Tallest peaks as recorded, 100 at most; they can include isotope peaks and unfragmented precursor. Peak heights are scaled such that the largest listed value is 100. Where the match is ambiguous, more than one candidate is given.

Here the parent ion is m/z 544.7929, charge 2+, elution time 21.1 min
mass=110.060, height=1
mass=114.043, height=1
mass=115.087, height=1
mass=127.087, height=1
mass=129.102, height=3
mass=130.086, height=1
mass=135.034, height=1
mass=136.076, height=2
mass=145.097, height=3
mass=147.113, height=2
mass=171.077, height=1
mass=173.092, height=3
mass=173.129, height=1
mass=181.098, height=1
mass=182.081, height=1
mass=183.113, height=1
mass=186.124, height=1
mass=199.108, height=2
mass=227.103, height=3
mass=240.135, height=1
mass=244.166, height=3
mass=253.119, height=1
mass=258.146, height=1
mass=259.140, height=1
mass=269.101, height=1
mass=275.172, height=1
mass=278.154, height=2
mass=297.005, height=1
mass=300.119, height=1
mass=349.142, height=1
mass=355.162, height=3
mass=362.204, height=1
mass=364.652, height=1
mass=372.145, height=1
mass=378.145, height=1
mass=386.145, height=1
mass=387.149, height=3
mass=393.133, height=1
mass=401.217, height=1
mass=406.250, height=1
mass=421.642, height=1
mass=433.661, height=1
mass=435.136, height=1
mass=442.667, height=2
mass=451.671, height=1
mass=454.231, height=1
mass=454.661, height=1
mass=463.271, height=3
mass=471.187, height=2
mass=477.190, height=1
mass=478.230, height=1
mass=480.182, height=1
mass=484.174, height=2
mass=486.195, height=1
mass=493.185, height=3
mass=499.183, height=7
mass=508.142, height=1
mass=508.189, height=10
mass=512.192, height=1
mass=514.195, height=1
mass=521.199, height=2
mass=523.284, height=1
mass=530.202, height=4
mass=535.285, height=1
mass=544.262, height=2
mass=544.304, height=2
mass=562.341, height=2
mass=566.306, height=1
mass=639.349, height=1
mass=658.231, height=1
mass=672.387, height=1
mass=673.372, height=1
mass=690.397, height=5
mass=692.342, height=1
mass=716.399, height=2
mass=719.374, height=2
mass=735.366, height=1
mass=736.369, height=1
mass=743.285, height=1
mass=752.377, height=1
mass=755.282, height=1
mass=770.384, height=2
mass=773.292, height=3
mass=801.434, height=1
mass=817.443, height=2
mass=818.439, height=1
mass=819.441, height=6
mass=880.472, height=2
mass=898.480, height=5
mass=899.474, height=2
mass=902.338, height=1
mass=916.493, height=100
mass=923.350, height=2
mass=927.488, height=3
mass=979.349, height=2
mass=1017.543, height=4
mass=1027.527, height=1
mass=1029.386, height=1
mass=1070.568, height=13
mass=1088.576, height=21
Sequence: ATPEQVGKMK
ID confidence: near certain
PTMs: none
Formula: C46H81N13O15S
Calculated mass: 1087.5696 Da
Mass error: +1.5 ppm
Backbone bonds with an ion: 9 of 9
From protein: X-ray repair cross-complementing protein 6 (XRCC6, P12956)
Protein positions: 454-463
Species: Homo sapiens
Precursor neutral mass: 1087.571 Da
Stretches of unproven order: none
Matched peaks: 147.113 is y1, 278.154 is y2, 406.250 is y3, 463.271 is y4, 562.341 is y5, 690.397 is y6, 819.441 is y7, 916.493 is y8, 1017.543 is y9, 173.092 is b2, 129.102 is y1-H2O, 130.086 is y1-NH3, 673.372 is y6-NH3, 801.434 is y7-H2O, 401.217 is y7-H2O++, 898.480 is y8-H2O, 145.097 is a2, 1088.576 is precursor, 181.098 is int TP-H2O, 186.124 is int GK, 199.108 is int TP, 227.103 is int PE, 355.162 is int PEQ, 454.231 is int PEQV, 639.349 is int PEQVGK

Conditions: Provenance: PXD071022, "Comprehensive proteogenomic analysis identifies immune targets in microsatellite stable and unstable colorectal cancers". The origin of the sample is Homo sapiens. Sample details: material: primary tumor tissue (colon); clinical group: colorectal adenocarcinoma; extract: HLA class I peptides (W6/32 immunoprecipitation). No protease step here; the peptides were measured undigested. The spectra were recorded on Orbitrap Ascend.